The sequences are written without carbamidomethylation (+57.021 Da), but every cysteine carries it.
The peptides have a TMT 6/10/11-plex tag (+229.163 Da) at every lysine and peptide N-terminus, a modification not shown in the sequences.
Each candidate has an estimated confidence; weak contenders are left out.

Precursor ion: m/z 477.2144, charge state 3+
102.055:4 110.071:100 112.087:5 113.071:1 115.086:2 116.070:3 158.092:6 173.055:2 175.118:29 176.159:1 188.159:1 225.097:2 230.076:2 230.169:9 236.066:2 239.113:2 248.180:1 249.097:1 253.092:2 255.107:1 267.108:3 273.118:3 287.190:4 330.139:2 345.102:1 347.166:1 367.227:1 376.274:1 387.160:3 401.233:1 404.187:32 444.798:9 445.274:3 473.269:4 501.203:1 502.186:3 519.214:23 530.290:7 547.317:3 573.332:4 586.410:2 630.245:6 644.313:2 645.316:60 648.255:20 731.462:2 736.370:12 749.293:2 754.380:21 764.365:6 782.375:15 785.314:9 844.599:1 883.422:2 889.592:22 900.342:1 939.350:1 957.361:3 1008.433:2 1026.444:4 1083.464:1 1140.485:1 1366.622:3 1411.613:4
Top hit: GWGDHEDGGDR
Posterior probability: 0.99
Modifications: only the fixed ones | Formula: C56[13C]4H85N18[15N]O22 | Theoretical neutral mass: 1428.6221 Da | Precursor error: -0.5 ppm | Bonds covered: 10 of 10 | Observed mass: 1428.621 Da | Residues the ladder does not order: none
Assigned peaks: 102.055 -> Imm-E, 110.071 -> Imm-H, 112.087 -> Imm-R-17, 158.092 -> y1-17, 173.055 -> int. GD, 175.118 -> y1, 225.097 -> int. DH-28, 230.076 -> int. DGG, 230.169 -> tag ion, 239.113 -> int. HE-28, 249.097 -> int. HE-18, 253.092 -> int. DH, 267.108 -> int. HE, 273.118 -> y2-17, 287.190 -> b1, 330.139 -> y3-17, 345.102 -> int. DGGD, 347.166 -> y3, 387.160 -> y4-17, 404.187 -> y4, 445.274 -> a2, 473.269 -> b2, 501.203 -> y5-18, 502.186 -> y5-17, 519.214 -> y5, 530.290 -> b3, 630.245 -> y6-18, 645.316 -> b4, 648.255 -> y6, 754.380 -> a5, 764.365 -> b5-18, 782.375 -> b5, 785.314 -> y7, 900.342 -> y8, 939.350 -> y9-18, 957.361 -> y9, 1008.433 -> b7-18, 1026.444 -> b7, 1083.464 -> b8, 1140.485 -> b9

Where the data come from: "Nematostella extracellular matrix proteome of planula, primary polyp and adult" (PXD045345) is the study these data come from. The sample is from Nematostella vectensis. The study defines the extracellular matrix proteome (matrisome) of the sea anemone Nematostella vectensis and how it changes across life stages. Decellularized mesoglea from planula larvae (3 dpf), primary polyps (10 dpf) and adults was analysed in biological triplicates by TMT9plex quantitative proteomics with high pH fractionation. Experimental condition: material: decellularized mesoglea (extracellular matrix). Peptides were produced with trypsin as the protease. Tandem mass spectra were obtained on Q Exactive.